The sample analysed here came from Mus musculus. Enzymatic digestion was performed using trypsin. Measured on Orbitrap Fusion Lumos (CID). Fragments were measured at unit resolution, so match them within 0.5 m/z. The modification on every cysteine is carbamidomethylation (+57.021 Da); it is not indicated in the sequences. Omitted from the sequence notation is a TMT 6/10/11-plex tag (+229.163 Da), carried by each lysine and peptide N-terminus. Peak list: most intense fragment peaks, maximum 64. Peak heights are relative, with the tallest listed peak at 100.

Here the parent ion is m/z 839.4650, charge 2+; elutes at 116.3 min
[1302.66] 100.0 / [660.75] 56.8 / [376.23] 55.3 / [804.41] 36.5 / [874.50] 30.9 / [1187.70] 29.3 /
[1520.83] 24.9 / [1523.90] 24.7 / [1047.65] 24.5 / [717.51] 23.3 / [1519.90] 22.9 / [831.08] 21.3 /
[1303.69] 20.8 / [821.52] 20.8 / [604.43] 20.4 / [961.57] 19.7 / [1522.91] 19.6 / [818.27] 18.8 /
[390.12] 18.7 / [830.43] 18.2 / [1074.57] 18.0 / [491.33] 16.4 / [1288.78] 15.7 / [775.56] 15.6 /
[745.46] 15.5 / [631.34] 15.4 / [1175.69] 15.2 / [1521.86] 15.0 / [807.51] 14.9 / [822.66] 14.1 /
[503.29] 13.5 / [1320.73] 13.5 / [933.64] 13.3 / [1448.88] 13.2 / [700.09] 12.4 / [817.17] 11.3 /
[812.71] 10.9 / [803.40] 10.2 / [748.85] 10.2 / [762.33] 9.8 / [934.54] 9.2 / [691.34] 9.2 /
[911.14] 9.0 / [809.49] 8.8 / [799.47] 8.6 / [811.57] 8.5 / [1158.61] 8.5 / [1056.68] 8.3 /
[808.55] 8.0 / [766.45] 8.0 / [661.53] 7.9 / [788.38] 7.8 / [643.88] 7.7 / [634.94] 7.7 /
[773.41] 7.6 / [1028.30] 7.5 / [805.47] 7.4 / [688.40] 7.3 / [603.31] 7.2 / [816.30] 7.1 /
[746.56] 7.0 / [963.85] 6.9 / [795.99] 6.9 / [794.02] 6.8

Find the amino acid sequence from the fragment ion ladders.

The precursor ion at m/z 839.4650 carries charge 2+, so its neutral mass is 1676.915 Da.

Take water plus a proton (19.018) as the start and read the y series from the C-terminus:
y1 376.23: +357.21 = K(+229.16)
y2 491.33: +115.10 = D
y3 604.43: +113.10 = L/I
y4 717.51: +113.08 = L/I
y5 804.41: +86.90 = S
y6 933.64: +129.23 = E
y7 1047.65: +114.01 = N
y8 1175.69: +128.04 = Q
y9 1288.78: +113.09 = L/I
From the final y ion to the whole peptide (MH+): 389.14 = C(+57.02) with the terminal +229.16

Here is the b series, read from the N-terminus and starting from a proton (1.007):
b1 390.12: +389.11 = C(+57.02) with the terminal +229.16
b2 503.29: +113.17 = L/I
b3 631.34: +128.05 = Q
b4 745.46: +114.12 = N
b5 874.50: +129.04 = E
b6 961.57: +87.07 = S
b7 1074.57: +113.00 = L/I
b8 1187.70: +113.13 = L/I
b9 1302.66: +114.96 = D
Subtract the last b ion from the whole peptide (MH+, less water): 357.25 = K(+229.16)

The matched peptide reads CLQNESLIDK and has a calculated mass of 1676.917 Da. These steps cannot tell L from I.

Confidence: firm
Peaks accounted for:
- 376.23: y1
- 491.33: y2
- 604.43: y3
- 717.51: y4
- 804.41: y5
- 933.64: y6
- 1047.65: y7
- 1175.69: y8
- 1288.78: y9
- 390.12: b1
- 503.29: b2
- 631.34: b3
- 745.46: b4
- 874.50: b5
- 961.57: b6
- 1074.57: b7
- 1187.70: b8
- 1302.66: b9
- 603.31: a3
- 830.43: prec-H2O 2+
- 746.56: b4 M+1
- 805.47: y5 M+1
- 934.54: y6 M+1
- 1303.69: b9 M+1